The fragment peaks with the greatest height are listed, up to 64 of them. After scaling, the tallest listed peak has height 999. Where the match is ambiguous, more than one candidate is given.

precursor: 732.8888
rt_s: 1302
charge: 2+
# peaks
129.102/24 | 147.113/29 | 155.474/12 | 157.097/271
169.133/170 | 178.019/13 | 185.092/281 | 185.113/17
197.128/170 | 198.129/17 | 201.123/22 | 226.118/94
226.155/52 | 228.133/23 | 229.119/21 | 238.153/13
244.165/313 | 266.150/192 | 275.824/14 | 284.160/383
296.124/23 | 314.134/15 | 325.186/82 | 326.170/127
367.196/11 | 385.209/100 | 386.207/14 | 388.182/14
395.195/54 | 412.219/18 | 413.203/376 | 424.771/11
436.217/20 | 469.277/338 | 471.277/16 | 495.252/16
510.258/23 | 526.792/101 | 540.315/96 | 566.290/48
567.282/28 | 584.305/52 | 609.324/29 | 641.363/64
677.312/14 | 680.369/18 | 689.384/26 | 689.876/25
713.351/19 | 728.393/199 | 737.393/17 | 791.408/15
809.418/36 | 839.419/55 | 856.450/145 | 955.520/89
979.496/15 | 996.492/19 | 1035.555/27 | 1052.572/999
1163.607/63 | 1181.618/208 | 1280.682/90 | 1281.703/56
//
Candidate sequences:
* SPVEPVQSTAPQPK, almost certain, 99%
Molecular formula: C64H105N17O22
Theoretical neutral mass: 1463.7620 Da
Mass error: +0.7 ppm
Backbone bonds with an ion: 11 of 13
From protein: Outer membrane lipoprotein RcsF (rcsF, P69411)
Location: 22-35
Fragment assignments:
y1-H2O: 129.102
y1: 147.113
a2: 157.097
int(PV-CO): 169.133
b2: 185.092
int(PV): 197.128
int(VE-CO): 201.123
int(PQ): 226.118
y2-H2O: 226.155
int(VQ): 228.133
int(VE): 229.119
y2: 244.165
b3-H2O: 266.150
b3: 284.160
int(PVQ): 325.186
int(PVE): 326.170
a4: 385.209
int(QSTA): 388.182
b4-H2O: 395.195
int(PVQS): 412.219
b4: 413.203
y4: 469.277
b5: 510.258
y10²⁺: 526.792
y5: 540.315
int(PVQSTA): 584.305
b6: 609.324
y6: 641.363
y13-H2O²⁺: 680.369
y7: 728.393
y8-NH3: 839.419
y8: 856.450
y9: 955.520
b10: 996.492
y10-NH3: 1035.555
y10: 1052.572
y11-H2O: 1163.607
y11: 1181.618
y12: 1280.682

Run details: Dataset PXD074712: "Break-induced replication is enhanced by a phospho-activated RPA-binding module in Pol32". The study covers Escherichia coli and Saccharomyces cerevisiae. Conditions of this sample: material: recombinant Trx-Pol32 RBM (aa 248-264) fusion protein expressed in E. coli; treatment: in vitro kinase reaction with TAP-tagged Cdc7. Enzyme: trypsin. Mass spectrometer: Orbitrap Exploris 480. Fragmentation method: HCD.